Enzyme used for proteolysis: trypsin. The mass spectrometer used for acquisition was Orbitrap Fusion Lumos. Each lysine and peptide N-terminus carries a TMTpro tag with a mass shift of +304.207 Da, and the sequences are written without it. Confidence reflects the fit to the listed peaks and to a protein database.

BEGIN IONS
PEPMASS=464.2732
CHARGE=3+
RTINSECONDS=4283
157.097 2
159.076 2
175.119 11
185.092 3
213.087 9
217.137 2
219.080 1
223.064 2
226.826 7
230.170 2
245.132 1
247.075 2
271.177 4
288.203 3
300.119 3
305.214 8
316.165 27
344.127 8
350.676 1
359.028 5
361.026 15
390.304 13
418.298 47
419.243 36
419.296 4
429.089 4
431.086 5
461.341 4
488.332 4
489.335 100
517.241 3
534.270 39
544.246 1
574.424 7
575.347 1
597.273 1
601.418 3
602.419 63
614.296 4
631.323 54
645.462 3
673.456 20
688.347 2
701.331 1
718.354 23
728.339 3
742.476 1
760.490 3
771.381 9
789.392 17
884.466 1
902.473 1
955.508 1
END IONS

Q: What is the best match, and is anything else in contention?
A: IALASPDMIR, probability 0.99

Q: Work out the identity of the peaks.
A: internal-SP-28 157.097, internal-AS 159.076, y(1) 175.119, internal-SP 185.092, internal-PD 213.087, internal-MI-28 217.137, internal-DM-28 219.080, internal-MI 245.132, internal-DM 247.075, y(2)-17 271.177, y(2) 288.203, internal-SPD 300.119, whole tag 305.214, y(5)^2+ 316.165, internal-PDM 344.127, y(6)-18^2+ 350.676, a(1) 390.304, b(1) 418.298, y(3) 419.243, a(2) 461.341, b(2) 489.335, y(4)-17 517.241, y(4) 534.270, a(3) 574.424, b(3) 602.419, y(5)-17 614.296, y(5) 631.323, a(4) 645.462, b(4) 673.456, y(6)-17 701.331, y(6) 718.354, b(5)-18 742.476, b(5) 760.490, y(7)-18 771.381, y(7) 789.392, y(8)-18 884.466, y(8) 902.473, y(9)-18 955.508

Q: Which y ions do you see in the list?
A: y1, y2, y3, y4, y5, y6, y7 and y8.

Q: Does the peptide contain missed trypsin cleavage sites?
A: No missed sites.

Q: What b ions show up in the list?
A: b1, b2, b3, b4 and b5.